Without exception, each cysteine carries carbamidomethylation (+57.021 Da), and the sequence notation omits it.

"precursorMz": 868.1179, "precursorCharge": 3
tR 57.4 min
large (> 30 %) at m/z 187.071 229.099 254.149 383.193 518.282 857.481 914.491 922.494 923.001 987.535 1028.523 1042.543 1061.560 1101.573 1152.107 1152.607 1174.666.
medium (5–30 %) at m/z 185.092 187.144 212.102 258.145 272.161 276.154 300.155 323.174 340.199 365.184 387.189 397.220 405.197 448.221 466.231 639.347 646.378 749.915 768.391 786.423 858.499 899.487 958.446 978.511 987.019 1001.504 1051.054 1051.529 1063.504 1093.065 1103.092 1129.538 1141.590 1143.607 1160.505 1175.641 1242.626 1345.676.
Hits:
1) EGLTTQEGEDRIVIFGPNKLEEK	99%
Modified residues: none
Theoretical neutral mass: 2601.3286 Da
Explained intensity: 62%
Backbone bonds with an ion: 13 of 22
Neutral mass: 2601.332 Da
Order not shown by the fragments: E1-G2, G8-I14, P17-N18, E22-K23
Peaks accounted for:
1061.56: y(9)
914.49: y(8)
187.07: b(2)
1152.61: y(20) 2+ 13C
1101.57: y(19) 2+
923.00: y(16) 2+ 13C
1042.54: y(18)-NH3 2+
383.19: b(4)-H2O
922.49: y(16) 2+
518.28: y(4)
1152.11: y(20) 2+
857.48: y(7)
987.02: y(17) 2+
1051.05: y(18) 2+
258.15: y(2)-H2O
387.19: y(3)-H2O
397.22: internal-GPNK
978.51: y(17)-NH3 2+
272.16: a(3)
300.16: b(3)
646.38: y(5)
212.10: internal-PN
405.20: y(3)
276.15: y(2)
1093.07: y(19)-NH3 2+
340.20: internal-PNK

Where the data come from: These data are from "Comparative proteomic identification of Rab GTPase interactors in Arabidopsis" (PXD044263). In terms of species, the sample is from Arabidopsis thaliana. Sample conditions: strain: Col-0; material: roots; treatment: naphthyl acetic acid; dose: 5 µM; time: 3 days after treatment (17 days growth); medium: 0.3x Murashige and Skoog, 1% sucrose, liquid; extract: anti-GFP co-immunoprecipitation of crosslinked microsomes. Protease for the digest: trypsin. The instrument in this experiment was Q Exactive.